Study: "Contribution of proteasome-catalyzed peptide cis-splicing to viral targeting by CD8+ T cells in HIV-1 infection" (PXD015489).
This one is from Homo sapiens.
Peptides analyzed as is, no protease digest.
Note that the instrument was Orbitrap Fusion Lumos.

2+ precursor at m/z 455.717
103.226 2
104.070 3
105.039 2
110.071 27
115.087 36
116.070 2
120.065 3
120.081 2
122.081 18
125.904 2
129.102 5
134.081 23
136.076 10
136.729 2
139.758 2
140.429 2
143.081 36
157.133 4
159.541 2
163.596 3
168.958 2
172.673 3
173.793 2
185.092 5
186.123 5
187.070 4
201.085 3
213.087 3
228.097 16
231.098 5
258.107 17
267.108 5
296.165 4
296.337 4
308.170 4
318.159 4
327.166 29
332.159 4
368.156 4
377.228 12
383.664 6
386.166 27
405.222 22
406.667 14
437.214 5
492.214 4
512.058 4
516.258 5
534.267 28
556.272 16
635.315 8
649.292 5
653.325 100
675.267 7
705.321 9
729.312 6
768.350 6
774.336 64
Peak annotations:
110.071 → imm(H)
115.087 → a2
120.065 → y1
143.081 → b2
185.092 → DP-CO internal
187.070 → AD internal
213.087 → DP internal
231.098 → y2-H2O
258.107 → b3
267.108 → HE internal
308.170 → GLH internal
318.159 → y6-H2O++
327.166 → y6++
368.156 → y3-H2O
386.166 → y3
405.222 → PGLH internal
437.214 → GLHE internal
534.267 → PGLHE internal
556.272 → y5
635.315 → y6-H2O
653.325 → y6
768.350 → y7
Candidate: AADPGLHET
Confidence in the match: 98%
Mods: none
Theoretical neutral mass: 909.4192 Da
Intensity explained: 60%
Bond coverage: 5 of 8
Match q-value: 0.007
Source protein: Protein HGH1 homolog (HGH1, Q9BTY7)
Position in protein: 89-97
Taxon: Homo sapiens
Neutral mass: 909.419 Da
Order taken from the database: G5-L6, H7-E8